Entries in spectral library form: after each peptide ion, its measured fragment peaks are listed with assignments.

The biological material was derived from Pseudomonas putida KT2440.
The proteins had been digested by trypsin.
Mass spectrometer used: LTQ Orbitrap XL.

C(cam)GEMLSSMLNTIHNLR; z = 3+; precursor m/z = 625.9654
mz=129.102, intensity=8
mz=131.081, intensity=3
mz=133.043, intensity=13, assignment=a1
mz=175.118, intensity=20, assignment=y1
mz=190.063, intensity=4, assignment=a2
mz=215.137, intensity=4, assignment=int. TI
mz=217.136, intensity=13
mz=218.059, intensity=45, assignment=b2
mz=244.165, intensity=9
mz=341.217, intensity=66
mz=347.101, intensity=100, assignment=b3
mz=402.246, intensity=19, assignment=y3
mz=427.220, intensity=7
mz=490.786, intensity=4, assignment=y8²⁺
mz=539.302, intensity=68, assignment=y4
mz=599.815, intensity=3, assignment=y10²⁺
mz=643.337, intensity=30, assignment=y11²⁺
mz=652.386, intensity=23, assignment=y5
mz=699.875, intensity=14, assignment=y12²⁺
mz=753.435, intensity=26, assignment=y6
mz=853.435, intensity=20
mz=867.475, intensity=60, assignment=y7
mz=870.452, intensity=15
mz=980.557, intensity=23, assignment=y8
mz=981.575, intensity=7
mz=1285.678, intensity=7, assignment=y11
Confidence: very high, 99%